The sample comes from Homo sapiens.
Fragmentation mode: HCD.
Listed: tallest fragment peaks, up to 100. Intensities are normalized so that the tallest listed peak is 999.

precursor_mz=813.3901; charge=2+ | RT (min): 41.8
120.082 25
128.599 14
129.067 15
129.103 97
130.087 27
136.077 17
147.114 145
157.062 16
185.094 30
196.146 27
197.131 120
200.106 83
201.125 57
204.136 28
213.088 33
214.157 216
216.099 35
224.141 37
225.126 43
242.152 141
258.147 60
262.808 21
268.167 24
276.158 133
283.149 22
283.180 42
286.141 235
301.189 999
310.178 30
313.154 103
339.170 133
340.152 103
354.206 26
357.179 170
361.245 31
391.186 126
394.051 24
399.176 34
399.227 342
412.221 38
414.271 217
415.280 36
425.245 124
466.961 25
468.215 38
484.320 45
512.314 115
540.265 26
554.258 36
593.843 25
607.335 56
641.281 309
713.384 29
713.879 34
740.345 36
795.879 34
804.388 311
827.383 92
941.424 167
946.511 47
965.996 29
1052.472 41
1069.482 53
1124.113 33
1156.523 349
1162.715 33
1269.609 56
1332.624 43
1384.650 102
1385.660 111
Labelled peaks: [(147.114, "y1 +K"), (276.158, "y2 +E"), (391.186, "y3 +D"), (554.258, "y4 +Y"), (641.281, "y5 +S"), (740.345, "y6 +V"), (827.383, "y7 +S"), (941.424, "y8 +N"), (1069.482, "y9 +Q"), (1156.523, "y10 +S"), (1269.609, "y11 +I"), (1384.650, "y12 +D"), (242.152, "b2 +QL"), (357.179, "b3 +D"), (129.103, "y1-H2O"), (130.087, "y1-NH3"), (258.147, "y2-H2O"), (1052.472, "y9-NH3"), (224.141, "b2-H2O"), (225.126, "b2-NH3"), (339.170, "b3-H2O"), (340.152, "b3-NH3"), (540.265, "b5-NH3"), (1332.624, "b12-H2O"), (214.157, "a2"), (804.388, "precursor-H2O++"), (201.125, "IS internal"), (216.099, "SQ internal"), (136.077, "Y immonium"), (1385.660, "y12 M+1")]
Shortlist:
1. QLDISQNSVSYDEK [very high, 99%]
Modified residues: none
Chemical formula: C68H108N18O28
Theoretical neutral mass: 1624.7580 Da
Precursor error: +4.7 ppm
Backbone bonds with an ion: 12 of 13
From protein: Toll-like receptor 1 (TLR1, Q15399)
Location: 402-415
Protein's organism: Homo sapiens